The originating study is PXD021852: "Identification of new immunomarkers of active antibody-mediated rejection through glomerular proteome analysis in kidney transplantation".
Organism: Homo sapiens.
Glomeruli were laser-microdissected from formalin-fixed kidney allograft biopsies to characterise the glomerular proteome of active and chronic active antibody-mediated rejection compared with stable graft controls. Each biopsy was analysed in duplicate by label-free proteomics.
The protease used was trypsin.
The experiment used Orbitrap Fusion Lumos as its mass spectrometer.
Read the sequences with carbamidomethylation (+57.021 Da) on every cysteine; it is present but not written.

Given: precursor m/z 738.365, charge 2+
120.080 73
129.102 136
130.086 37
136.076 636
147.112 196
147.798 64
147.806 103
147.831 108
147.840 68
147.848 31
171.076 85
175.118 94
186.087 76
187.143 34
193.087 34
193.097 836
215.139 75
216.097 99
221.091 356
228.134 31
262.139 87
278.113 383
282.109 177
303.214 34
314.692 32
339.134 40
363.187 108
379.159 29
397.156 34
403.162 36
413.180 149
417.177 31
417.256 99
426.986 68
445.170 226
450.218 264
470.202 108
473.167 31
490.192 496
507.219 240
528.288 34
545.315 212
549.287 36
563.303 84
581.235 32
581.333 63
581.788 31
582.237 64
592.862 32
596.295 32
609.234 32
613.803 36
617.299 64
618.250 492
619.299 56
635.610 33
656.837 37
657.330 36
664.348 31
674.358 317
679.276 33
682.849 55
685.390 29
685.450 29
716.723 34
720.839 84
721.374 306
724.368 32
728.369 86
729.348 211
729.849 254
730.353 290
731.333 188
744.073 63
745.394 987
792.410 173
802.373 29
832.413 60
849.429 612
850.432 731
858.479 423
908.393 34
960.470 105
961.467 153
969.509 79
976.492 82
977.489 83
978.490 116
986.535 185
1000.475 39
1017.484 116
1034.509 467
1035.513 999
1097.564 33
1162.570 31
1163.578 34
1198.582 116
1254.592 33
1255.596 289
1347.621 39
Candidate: SQYE(-h2o)QLAEQNRK
How sure: highly likely
Chemical formula: C62H98N20O22; Theoretical neutral mass: 1474.7165 Da; Share of listed intensity explained: 36%; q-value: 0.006; Precursor neutral mass: 1474.715 Da
Peak annotations: y1 (147.11); y2 (303.21); y3 (417.26); y4 (545.32); y5 (674.36); y6 (745.39); y7 (858.48); y8 (986.54); y9 (1097.56); y9++ (549.29); b2 (216.10); b3 (379.16); b4 (490.19); b5 (618.25); b6 (731.33); b7 (802.37); y1-H2O (129.10); y1-NH3 (130.09); y4-NH3 (528.29); y5-NH3 (657.33); y6-NH3 (728.37); y8-NH3 (969.51); b4-NH3 (473.17); p-NH3++ (729.85); QYE(-h2o) internal (403.16); imm. Y (136.08); p-NH3++ iso1 (730.35)